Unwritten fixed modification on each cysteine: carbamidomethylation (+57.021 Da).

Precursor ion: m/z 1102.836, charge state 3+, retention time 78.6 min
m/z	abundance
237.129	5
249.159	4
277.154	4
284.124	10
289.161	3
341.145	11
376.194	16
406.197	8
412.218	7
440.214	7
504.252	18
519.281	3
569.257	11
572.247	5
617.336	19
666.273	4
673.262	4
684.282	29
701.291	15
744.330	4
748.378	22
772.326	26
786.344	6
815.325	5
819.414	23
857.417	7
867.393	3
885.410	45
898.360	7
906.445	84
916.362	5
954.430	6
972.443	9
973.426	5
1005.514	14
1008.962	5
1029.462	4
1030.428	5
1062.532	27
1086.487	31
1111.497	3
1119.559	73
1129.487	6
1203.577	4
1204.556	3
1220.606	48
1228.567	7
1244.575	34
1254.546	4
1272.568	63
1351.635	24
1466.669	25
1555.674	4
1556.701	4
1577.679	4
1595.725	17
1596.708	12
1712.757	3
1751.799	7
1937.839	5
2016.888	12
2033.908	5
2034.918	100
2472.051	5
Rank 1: VHGDYEAISGGWPGEGVEDMTGGVSAMLQSNR
Chance of being right: 0.99
Next best: -
Elemental formula: C139H212N40O50S2
Matched intensity: 83%
Cleavages seen: 23 of 31
Source protein: Calpain catalytic domain-containing protein (SMACR_04079, A0A8S8ZMG9)
Measured neutral mass: 3305.486 Da
Ion assignments: 289.161 y2, 376.194 y3, 504.252 y4, 617.336 y5, 748.378 y6, 819.414 y7, 906.445 y8, 1005.514 y9, 1062.532 y10, 1119.559 y11, 1220.606 y12, 1351.635 y13, 1466.669 y14, 1595.725 y15, 1751.799 y17, 2034.918 y20, 572.247 b5, 701.291 b6, 772.326 b7, 885.410 b8, 972.443 b9, 1029.462 b10, 1086.487 b11, 1272.568 b12, 1555.674 b15, 1203.577 y12-NH3, 1008.962 y20-H2O++, 867.393 b8-H2O, 954.430 b9-H2O, 1254.546 b12-H2O, 744.330 a7, 857.417 a8, 1244.575 a12, 284.124 int(PGE), 341.145 int(PGEG), 440.214 int(PGEGV), 569.257 int(PGEGVE)

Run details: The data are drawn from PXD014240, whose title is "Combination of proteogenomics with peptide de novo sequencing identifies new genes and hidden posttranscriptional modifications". organism=Sordaria macrospora. Sample details: strain: R19027 (wild type); genotype: wild type; genome: PRJNA391581; material: mycelium; time: 7 days; medium: BMM liquid medium; method: trypsin digestion, pH 8. Peptides were generated by digestion with trypsin.